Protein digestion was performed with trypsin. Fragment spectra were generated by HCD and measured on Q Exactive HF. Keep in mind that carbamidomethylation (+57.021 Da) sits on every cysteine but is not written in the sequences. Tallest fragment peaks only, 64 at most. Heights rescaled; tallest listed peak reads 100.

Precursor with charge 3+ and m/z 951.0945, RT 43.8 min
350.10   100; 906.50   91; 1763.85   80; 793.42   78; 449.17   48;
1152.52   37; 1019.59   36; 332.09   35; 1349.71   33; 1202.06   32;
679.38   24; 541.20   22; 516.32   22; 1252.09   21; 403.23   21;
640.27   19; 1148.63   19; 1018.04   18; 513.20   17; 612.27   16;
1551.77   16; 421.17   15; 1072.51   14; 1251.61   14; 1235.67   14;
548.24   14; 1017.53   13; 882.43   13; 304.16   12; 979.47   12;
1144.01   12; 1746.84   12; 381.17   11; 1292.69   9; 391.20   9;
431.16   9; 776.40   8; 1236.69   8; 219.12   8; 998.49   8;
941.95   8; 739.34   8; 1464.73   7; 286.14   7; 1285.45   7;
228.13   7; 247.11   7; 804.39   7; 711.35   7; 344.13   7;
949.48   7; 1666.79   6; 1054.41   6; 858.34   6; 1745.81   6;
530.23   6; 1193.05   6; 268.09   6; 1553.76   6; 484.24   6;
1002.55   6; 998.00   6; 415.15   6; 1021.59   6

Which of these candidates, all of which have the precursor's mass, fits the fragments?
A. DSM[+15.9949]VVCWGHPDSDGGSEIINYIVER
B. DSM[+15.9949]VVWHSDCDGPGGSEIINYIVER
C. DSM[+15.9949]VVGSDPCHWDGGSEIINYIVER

The answer is DSM[+15.9949]VVCWGHPDSDGGSEIINYIVER, option A. Matching the b and y ions to the spectrum gives 23 for A, 17 for B and 18 for C.

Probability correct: 99%
Marked peaks: internal M[+15.9949]V-CO (219.12); internal IN (228.13); internal M[+15.9949]V (247.11); y2 (304.16); b3-H2O (332.09); b3 (350.10); internal WGH (381.17); internal INY (391.20); y3 (403.23); internal PDSD (415.15); a4 (421.17); b4-H2O (431.16); b4 (449.17); b5-CH4SO (484.24); y4 (516.32); b5-H2O (530.23); internal CWGH (541.20); b5 (548.24); y5 (679.38); y6 (793.42); y16++ (882.43); y7 (906.50); y17-H2O++ (941.95); y18++ (979.47); y8-NH3 (1002.55); y8 (1019.59); y19++ (1072.51); y20-NH3++ (1144.01); y9 (1148.63); y20++ (1152.52); y21-H2O++ (1193.05); y21++ (1202.06); y10 (1235.67); y11 (1292.69); y12 (1349.71); y13 (1464.73); y14 (1551.77); y15 (1666.79); y16-NH3 (1746.84); y16 (1763.85)